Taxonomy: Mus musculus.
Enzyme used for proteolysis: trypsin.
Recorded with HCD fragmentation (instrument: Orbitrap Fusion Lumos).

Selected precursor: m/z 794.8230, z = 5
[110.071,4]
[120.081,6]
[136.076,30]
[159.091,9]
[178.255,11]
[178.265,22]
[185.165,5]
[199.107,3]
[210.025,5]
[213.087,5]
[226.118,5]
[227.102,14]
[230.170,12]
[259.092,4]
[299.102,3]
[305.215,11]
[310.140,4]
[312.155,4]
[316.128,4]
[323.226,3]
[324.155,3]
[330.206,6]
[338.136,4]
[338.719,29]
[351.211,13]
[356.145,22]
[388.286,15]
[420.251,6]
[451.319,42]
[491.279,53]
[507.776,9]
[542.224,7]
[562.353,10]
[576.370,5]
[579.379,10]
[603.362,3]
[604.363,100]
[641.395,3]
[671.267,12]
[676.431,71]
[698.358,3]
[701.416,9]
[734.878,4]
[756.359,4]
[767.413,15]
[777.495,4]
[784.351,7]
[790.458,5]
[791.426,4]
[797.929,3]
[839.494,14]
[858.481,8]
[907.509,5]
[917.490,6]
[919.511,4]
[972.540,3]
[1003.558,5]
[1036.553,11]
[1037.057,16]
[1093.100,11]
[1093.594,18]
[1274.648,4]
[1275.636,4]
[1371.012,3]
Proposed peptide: [TMTpro]-ADLPPPEEEK[TMTpro]VEEIPEEWELYYPQK[TMTpro] 0.90
Mods: a TMTpro tag on the N-terminus, a TMTpro tag on K10 and a TMTpro tag on K25
Formula: C165[13C]21H280N32[15N]6O56
Theoretical neutral mass: 3969.0757 Da
Explained intensity: 74%
Cleavages seen: 10 of 24
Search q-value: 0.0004
Protein: Evolutionarily conserved signaling intermediate in Toll pathway, mitochondrial (Ecsit, Q9QZH6)
Residues: 307-331
Observed mass: 3969.079 Da
Order not fixed by the main ion series: A1-D2, P5-V11, P15-Y21
Annotation: y1 +K[TMTpro] (451.32), y2 +Q (579.38), y3 +P (676.43), y3++ (338.72), y4 +Y (839.49), y4++ (420.25), b2 +[TMTpro]-AD (491.28), b3 +L (604.36), b4 +P (701.42), b11++ (907.51), b13++ +EE (1036.55), b14++ +I (1093.10), y2-NH3 (562.35), y3-NH3++ (330.21), a3 (576.37), internal PE-CO (199.11), internal PQ (226.12), internal PE (227.10), internal EE (259.09), internal EW (316.13), internal PPE (324.16), internal PEE-H2O (338.14), internal PEE (356.15), internal PEEW (542.22), internal PEEWE (671.27), internal PEEWEL (784.35), internal EEK[TMTpro]V (790.46), internal PEEEK[TMTpro] (917.49), immonium Y (136.08), immonium W (159.09), whole tag (305.22), b13++ isotope (1037.06), b14++ isotope (1093.59)